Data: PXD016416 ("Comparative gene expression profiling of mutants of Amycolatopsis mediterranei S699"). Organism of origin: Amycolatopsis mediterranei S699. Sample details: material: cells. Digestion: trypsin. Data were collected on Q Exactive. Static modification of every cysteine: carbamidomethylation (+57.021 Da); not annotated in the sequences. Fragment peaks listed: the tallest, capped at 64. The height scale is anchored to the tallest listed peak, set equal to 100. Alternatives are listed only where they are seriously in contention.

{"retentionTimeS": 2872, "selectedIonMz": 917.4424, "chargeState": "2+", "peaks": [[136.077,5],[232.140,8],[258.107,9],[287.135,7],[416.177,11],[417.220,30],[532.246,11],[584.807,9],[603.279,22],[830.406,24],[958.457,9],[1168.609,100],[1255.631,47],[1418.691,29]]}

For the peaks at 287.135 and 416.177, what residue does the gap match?
A difference of 129.042 is observed; it matches glutamate (E), residue mass 129.043.

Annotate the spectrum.
232.140: y(2) +GR; 417.220: y(4) +GQ; 532.246: y(5) +D; 603.279: y(6) +A; 830.406: y(8) +NL; 958.457: y(9) +Q; 1168.609: y(11) +PL; 584.807: y(11)++; 1255.631: y(12) +S; 1418.691: y(13) +Y; 287.135: b(3) +TGQ; 416.177: b(4) +E; 258.107: internal QE; 136.077: imm(Y)

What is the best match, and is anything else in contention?
TGQEYSPLQNLADGQGR
Confidence: 0.99
Competing matches: none

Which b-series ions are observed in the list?
b3 and b4.

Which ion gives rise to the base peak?
The peak at m/z 1168.609 is assigned to y(11), which represents the last 11 residues (PLQNLADGQGR), charge 1+.

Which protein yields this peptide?
Alpha-ketoglutarate decarboxylase (kgd, A0A9R0P5B5), residues 938 to 954.

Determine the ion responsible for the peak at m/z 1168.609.
You are looking at y(11) at m/z 1168.609, which corresponds to the last 11 residues (PLQNLADGQGR), charge 1+.